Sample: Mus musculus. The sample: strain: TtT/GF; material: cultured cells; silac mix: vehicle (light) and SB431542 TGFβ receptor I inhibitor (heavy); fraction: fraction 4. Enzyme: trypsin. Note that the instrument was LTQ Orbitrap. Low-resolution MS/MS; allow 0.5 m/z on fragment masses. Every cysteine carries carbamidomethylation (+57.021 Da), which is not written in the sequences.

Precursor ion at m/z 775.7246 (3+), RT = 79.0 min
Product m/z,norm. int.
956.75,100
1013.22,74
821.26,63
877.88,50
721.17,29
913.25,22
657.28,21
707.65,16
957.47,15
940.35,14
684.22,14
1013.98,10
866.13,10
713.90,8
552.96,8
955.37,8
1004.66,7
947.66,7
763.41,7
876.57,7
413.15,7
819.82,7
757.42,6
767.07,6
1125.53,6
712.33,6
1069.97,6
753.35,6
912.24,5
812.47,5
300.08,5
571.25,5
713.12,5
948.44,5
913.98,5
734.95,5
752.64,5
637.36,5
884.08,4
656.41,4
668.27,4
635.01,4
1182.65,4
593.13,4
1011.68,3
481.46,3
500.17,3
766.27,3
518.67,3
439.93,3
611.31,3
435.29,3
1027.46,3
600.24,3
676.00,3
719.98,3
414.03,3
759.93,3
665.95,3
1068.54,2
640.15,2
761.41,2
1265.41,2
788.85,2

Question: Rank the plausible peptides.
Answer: DALLSALSIQNYHLECNETK(+6.02)
Chance of being right: 0.99
Runners-up: none

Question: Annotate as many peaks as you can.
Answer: y5 (657.28) | y11^2+ (721.17) | y13^2+ (821.26) | y14^2+ (877.88) | y15^2+ (913.25) | y16^2+ (956.75) | y17^2+ (1013.22) | y18^2+ (1069.97) | b3 (300.08) | b4 (413.15) | b5 (500.17) | b6 (571.25) | b7 (684.22) | y18-H2O^3+ (707.65) | b8-H2O (753.35)

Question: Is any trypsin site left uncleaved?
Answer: Zero.